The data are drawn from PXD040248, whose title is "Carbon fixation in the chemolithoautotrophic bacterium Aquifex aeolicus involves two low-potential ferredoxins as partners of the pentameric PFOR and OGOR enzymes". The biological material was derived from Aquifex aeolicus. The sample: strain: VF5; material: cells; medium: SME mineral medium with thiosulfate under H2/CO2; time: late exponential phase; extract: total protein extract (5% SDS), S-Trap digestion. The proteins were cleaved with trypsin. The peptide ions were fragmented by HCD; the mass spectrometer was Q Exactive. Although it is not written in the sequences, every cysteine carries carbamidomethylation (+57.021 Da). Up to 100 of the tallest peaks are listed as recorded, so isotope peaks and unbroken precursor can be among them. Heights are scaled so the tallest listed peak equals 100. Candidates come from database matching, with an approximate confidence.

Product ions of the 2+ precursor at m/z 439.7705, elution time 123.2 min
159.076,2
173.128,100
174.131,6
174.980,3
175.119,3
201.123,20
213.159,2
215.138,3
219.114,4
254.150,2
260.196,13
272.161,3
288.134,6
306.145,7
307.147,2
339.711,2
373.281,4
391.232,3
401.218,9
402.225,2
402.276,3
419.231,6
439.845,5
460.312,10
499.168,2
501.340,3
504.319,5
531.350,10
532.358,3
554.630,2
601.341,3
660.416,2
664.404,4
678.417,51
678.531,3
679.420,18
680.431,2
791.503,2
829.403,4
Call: SIFASLLK (high, 99%)
Molecular formula: C42H71N9O11; Mass error: -1.0 ppm; Matched intensity: 85%; Cleavages seen: 6 of 7; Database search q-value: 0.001; Protein match: Probable DNA ligase (lig, O67398); Precursor neutral mass: 877.526 Da; Cleavage: one end was not made by the enzyme
Peak annotations:
internal AS	159.076
a2	173.128
a2 isotope	174.131
b2	201.123
internal FA	219.114
internal ASL-H2O	254.150
y2	260.196
internal ASL	272.161
internal FAS-H2O	288.134
internal FAS	306.145
internal FAS isotope	307.147
y6^2	339.711
y3	373.281
a4	391.232
b4-H2O	401.218
b4-H2O isotope	402.225
b4	419.231
y4	460.312
y5	531.350
y5 isotope	532.358
y6	678.417
y6 isotope	679.420
y7	791.503